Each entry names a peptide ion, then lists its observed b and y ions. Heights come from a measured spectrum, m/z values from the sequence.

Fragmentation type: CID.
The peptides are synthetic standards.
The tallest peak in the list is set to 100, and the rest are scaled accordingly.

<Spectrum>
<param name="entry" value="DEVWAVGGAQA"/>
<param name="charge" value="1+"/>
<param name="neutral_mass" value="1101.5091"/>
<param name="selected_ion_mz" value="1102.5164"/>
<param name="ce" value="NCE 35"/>
<x>403.194 502.262 530.225 573.299 601.262 700.330 757.352 759.378 814.373 858.447 885.410 987.489 1013.469</x>
<int>1 9 2 9 12 39 11 14 12 5 100 1 47</int>
<annotation>"y(5)" "y(6)" "b(4)" "y(7)" "b(5)" "b(6)" "b(7)" "y(8)" "b(8)" "y(9)" "b(9)" "y(10)" "b(10)"</annotation>
</Spectrum>

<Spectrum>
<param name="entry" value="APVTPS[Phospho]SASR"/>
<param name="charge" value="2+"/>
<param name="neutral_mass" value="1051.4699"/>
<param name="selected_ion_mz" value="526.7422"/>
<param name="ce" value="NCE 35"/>
<x>169.097 175.119 262.151 268.166 294.113 333.188 342.639 369.213 393.163 420.220 442.697 466.266 491.224 587.219 633.264 684.271 720.296 785.319 791.333 878.366 884.387</x>
<int>15 4 3 19 2 8 21 49 7 2 13 3 55 16 1 100 1 57 1 1 19</int>
<annotation>"b(2)" "y(1)" "y(2)" "b(3)" "y(5)++" "y(3)" "y(6)++" "b(4)" "y(7)++" "y(4)" "y(8)++" "b(5)" "y(9)++" "y(5)" "b(6)" "y(6)" "b(7)" "y(7)" "b(8)" "b(9)" "y(8)"</annotation>
</Spectrum>

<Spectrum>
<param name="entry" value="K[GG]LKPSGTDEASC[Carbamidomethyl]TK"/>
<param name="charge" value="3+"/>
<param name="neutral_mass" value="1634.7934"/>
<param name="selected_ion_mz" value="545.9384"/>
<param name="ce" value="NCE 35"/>
<x>248.160 283.634 348.155 356.229 363.219 405.669 408.191 413.743 456.192 471.256 484.324 495.223 528.219 535.777 566.260 571.296 576.745 581.377 614.812 640.793 668.409 695.303 697.335 725.430 745.351 810.330 826.478 911.378 941.505 1055.431 1070.548 1152.484</x>
<int>9 2 2 20 3 5 8 21 11 100 16 70 48 78 79 34 13 5 9 44 7 69 11 8 16 29 14 1 5 2 2 2</int>
<annotation>"y(2)" "y(5)++" "y(6)++" "b(2)" "b(6)++" "y(7)++" "y(3)" "b(7)++" "y(8)++" "b(8)++" "b(3)" "y(4)" "y(10)++" "b(9)++" "y(5)" "b(10)++" "y(11)++" "b(4)" "b(11)++" "y(12)++" "b(5)" "y(6)" "y(13)++" "b(6)" "b(13)++" "y(7)" "b(7)" "y(8)" "b(8)" "y(10)" "b(9)" "y(11)"</annotation>
</Spectrum>

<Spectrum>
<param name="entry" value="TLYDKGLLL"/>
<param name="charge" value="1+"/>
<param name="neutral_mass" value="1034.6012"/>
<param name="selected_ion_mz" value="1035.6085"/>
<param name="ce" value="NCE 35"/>
<x>378.202 493.229 543.386 621.324 658.413 678.346 791.430 821.477 904.514</x>
<int>1 5 7 9 6 7 55 8 100</int>
<annotation>"b(3)" "b(4)" "y(5)" "b(5)" "y(6)" "b(6)" "b(7)" "y(7)" "b(8)"</annotation>
</Spectrum>